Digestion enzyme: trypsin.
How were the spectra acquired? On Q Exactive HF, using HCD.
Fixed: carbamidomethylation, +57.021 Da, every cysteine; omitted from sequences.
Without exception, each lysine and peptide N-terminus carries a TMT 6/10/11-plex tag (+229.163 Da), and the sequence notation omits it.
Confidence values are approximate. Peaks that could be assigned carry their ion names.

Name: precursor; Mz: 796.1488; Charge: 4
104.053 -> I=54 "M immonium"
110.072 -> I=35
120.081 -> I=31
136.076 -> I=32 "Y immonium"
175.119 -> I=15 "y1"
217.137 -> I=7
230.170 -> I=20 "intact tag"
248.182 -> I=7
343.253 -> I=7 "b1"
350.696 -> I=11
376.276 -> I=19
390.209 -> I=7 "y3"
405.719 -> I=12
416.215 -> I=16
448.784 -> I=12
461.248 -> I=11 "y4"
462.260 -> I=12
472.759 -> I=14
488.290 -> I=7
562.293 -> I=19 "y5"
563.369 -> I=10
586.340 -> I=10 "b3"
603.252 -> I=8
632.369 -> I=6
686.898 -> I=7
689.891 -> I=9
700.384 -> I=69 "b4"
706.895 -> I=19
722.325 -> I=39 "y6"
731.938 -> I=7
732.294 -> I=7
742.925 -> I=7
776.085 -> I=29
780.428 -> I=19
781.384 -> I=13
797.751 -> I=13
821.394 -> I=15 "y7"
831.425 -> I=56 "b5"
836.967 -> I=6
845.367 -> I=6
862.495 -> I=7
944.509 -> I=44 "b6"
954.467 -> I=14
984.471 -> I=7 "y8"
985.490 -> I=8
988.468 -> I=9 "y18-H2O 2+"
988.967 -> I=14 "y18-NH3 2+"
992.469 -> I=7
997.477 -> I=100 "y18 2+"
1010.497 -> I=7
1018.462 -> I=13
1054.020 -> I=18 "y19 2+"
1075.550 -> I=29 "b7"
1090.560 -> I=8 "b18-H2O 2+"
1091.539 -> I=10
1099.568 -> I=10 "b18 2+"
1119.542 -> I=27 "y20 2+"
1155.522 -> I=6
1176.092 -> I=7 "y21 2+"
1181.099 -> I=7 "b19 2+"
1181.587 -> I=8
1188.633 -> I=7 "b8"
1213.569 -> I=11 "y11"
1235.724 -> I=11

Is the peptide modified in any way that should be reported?
No, nothing to report.

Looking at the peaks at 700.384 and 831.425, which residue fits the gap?
They sit 131.041 apart, and that matches methionine (M) (residue mass 131.040).

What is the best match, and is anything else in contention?
LENNMLMLPSVRPEDAGTYVCTATNR
Est. probability: 99%

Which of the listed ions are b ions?
b1, b3, b4, b5, b6, b7, b8, b18 and b19.

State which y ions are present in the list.
y1, y3, y4, y5, y6, y7, y8, y11, y18, y19, y20 and y21.

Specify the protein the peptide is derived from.
Heparan sulfate proteoglycan 2 (Hspg2, F1LTJ5), residues 3633 to 3658; the same sequence is also encoded elsewhere (other genes: 1).